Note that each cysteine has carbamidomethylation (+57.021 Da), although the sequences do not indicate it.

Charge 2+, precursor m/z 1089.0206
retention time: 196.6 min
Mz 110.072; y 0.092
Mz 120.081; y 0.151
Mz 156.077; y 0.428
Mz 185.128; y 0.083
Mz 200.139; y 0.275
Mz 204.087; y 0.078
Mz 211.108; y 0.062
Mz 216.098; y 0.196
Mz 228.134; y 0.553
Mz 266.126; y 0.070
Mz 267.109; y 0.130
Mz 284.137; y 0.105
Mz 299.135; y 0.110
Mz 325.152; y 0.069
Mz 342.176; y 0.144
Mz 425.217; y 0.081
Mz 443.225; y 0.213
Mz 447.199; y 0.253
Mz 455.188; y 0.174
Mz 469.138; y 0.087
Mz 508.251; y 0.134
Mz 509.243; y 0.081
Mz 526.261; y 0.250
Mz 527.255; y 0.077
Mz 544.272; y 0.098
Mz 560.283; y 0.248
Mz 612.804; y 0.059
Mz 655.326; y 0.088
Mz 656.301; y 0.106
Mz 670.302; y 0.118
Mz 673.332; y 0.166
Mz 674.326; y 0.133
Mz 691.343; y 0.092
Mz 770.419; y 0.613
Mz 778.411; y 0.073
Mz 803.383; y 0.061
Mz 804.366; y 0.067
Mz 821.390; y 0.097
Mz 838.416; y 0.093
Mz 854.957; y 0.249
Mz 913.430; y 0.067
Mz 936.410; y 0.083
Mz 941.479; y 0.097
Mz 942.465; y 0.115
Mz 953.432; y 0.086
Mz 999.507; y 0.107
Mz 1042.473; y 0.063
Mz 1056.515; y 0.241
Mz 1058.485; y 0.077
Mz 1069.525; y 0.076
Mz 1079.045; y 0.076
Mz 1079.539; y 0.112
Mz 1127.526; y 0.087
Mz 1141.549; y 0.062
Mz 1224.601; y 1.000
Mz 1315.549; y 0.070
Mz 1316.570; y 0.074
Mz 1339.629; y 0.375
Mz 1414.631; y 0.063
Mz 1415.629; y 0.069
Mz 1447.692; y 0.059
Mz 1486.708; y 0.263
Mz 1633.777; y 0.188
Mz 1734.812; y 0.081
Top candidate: NLNTTFFDPAGGGDPILYQH
Match probability: 99%
Modifications: none
Monoisotopic mass: 2176.0225 Da
Error: +1.9 ppm
Matched intensity: 75%
Cleavages seen: 14 of 19
From protein: Cytochrome c oxidase subunit 1 (MT-CO1, P00395)
Position in protein: 214-233
Organism: Homo sapiens
Peak identities:
m/z 156.077: y1+
m/z 284.137: y2+
m/z 447.199: y3+
m/z 560.283: y4+
m/z 770.419: y6+
m/z 942.465: y8+
m/z 1056.515: y10+
m/z 1224.601: y12+
m/z 612.804: y12++
m/z 1339.629: y13+
m/z 1486.708: y14+
m/z 1633.777: y15+
m/z 1734.812: y16+
m/z 228.134: b2+
m/z 342.176: b3+
m/z 443.225: b4+
m/z 544.272: b5+
m/z 691.343: b6+
m/z 838.416: b7+
m/z 953.432: b8+
m/z 266.126: y2-H2O+
m/z 267.109: y2-NH3+
m/z 211.108: b2-NH3+
m/z 325.152: b3-NH3+
m/z 425.217: b4-H2O+
m/z 526.261: b5-H2O+
m/z 527.255: b5-NH3+
m/z 673.332: b6-H2O+
m/z 674.326: b6-NH3+
m/z 821.390: b7-NH3+
m/z 936.410: b8-NH3+
m/z 200.139: a2+
m/z 216.098: int NT
m/z 455.188: int PAGGGD
m/z 110.072: immonium H
m/z 120.081: immonium F

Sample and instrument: The sample material stems from Homo sapiens. Conditions of this sample: material: prostate tissue (FFPE); method: Super-SILAC spike-in, Q Exactive; extract: whole cell protein extract, FASP, SAX fractionated. Ion dissociation was performed by HCD.